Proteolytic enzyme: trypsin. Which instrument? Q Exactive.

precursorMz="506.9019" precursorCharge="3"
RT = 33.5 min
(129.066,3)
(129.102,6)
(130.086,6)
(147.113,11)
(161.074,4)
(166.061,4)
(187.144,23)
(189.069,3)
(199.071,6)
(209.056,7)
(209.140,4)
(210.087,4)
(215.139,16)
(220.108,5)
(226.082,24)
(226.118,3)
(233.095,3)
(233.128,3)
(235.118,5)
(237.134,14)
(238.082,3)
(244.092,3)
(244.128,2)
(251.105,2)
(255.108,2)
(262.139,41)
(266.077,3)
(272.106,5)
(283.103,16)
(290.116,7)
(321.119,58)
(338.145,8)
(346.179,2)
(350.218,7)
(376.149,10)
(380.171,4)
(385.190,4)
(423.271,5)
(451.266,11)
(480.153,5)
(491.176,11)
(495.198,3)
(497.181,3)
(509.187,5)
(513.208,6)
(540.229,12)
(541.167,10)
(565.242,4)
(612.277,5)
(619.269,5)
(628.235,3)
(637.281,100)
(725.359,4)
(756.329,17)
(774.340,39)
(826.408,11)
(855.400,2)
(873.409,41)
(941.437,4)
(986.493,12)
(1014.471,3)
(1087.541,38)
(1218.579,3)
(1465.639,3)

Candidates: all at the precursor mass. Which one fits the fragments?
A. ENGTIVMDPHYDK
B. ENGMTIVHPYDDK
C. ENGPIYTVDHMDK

B, which is ENGMTIVHPYDDK. Matched b and y ion counts: 5 for A, 10 for B and 4 for C.

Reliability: 0.99
Fragment matches:
m/z 129.102: y1-H2O+
m/z 130.086: y1-NH3+
m/z 147.113: y1+
m/z 161.074: internal GM-CO
m/z 187.144: internal TI-CO
m/z 189.069: internal GM
m/z 209.140: internal VH-CO
m/z 215.139: internal TI
m/z 226.082: b2-H2O+
m/z 233.095: internal MT
m/z 235.118: internal HP
m/z 237.134: internal VH
m/z 244.092: b2+
m/z 244.128: y2-H2O+
m/z 262.139: y2+
m/z 272.106: internal GMT-H2O
m/z 283.103: b3-H2O+
m/z 290.116: internal GMT
m/z 346.179: internal MTI
m/z 350.218: internal IVH
m/z 376.149: internal PYD
m/z 451.266: internal TIVH
m/z 491.176: internal PYDD
m/z 513.208: internal HPYD
m/z 540.229: y4+
m/z 619.269: y5-H2O+
m/z 637.281: y5+
m/z 756.329: y6-H2O+
m/z 774.340: y6+
m/z 855.400: y7-H2O+
m/z 873.409: y7+
m/z 986.493: y8+
m/z 1087.541: y9+
m/z 1218.579: y10+